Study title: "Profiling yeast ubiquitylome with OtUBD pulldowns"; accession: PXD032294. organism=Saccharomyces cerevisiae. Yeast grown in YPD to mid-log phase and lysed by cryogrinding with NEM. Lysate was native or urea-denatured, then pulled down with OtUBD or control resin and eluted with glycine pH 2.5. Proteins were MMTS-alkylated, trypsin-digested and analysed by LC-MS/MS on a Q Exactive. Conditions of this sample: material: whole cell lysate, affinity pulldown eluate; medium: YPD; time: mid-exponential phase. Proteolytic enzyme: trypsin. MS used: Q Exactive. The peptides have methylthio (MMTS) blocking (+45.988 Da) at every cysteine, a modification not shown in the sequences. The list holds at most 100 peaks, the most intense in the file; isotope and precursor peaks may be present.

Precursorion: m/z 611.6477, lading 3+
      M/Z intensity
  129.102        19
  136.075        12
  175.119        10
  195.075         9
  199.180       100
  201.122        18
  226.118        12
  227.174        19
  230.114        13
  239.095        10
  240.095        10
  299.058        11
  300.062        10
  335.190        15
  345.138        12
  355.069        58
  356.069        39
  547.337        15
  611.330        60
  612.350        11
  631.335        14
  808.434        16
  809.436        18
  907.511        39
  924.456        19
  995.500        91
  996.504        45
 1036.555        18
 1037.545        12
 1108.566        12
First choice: TQDINPQEVFNPFKR
Confidence: firm
Mods: none
Chemical formula: C82H125N23O25
Explained intensity: 18%
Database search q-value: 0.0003
Protein: Trafficking protein particle complex II-specific subunit 120 (TRS120, Q04183)
Protein positions: 690-704
Observed mass: 1831.921 Da
Annotated peaks: 907.511 y7; 1036.555 y8; 808.434 y6; 547.337 y4; 631.335 y10++; 230.114 b2; 345.138 b3; 175.119 y1